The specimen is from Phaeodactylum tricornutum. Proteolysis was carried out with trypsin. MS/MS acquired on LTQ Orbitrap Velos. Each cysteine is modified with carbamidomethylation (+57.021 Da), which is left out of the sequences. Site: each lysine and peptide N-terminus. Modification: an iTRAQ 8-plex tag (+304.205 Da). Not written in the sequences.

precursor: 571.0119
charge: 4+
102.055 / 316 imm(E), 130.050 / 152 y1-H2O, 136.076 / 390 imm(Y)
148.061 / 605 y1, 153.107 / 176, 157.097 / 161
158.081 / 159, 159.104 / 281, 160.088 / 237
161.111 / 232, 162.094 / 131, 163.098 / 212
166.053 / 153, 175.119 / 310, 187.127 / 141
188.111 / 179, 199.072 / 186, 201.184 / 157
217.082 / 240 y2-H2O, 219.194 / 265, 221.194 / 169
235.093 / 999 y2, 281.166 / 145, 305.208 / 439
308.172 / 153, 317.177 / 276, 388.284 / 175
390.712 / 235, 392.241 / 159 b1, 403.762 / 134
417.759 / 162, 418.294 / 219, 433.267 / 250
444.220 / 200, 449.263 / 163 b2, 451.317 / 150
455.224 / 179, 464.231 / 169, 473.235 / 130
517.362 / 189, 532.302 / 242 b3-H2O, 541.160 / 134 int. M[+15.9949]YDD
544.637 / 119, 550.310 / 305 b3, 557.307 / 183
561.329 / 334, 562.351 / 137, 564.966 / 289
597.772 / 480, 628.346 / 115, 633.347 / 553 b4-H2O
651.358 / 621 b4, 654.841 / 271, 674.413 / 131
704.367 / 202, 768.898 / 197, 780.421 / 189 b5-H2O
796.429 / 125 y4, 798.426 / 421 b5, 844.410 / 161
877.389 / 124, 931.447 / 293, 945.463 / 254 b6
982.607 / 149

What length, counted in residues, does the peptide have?
14 residues long.

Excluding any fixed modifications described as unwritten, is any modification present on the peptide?
Affirmative: oxidation on M6 and oxidation on M10.

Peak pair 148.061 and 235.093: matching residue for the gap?
The gap equals 87.032 and corresponds to serine (S), which has a residue mass of 87.032.

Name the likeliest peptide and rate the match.
SGTTFM[+15.9949]YDDM[+15.9949]KESE (99%)

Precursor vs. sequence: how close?
Calc. m/z 571.0170, error -8.9 ppm.

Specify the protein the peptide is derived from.
Ubiquitin extension protein 3 (UBI3, B7FY02), residues 142 to 155.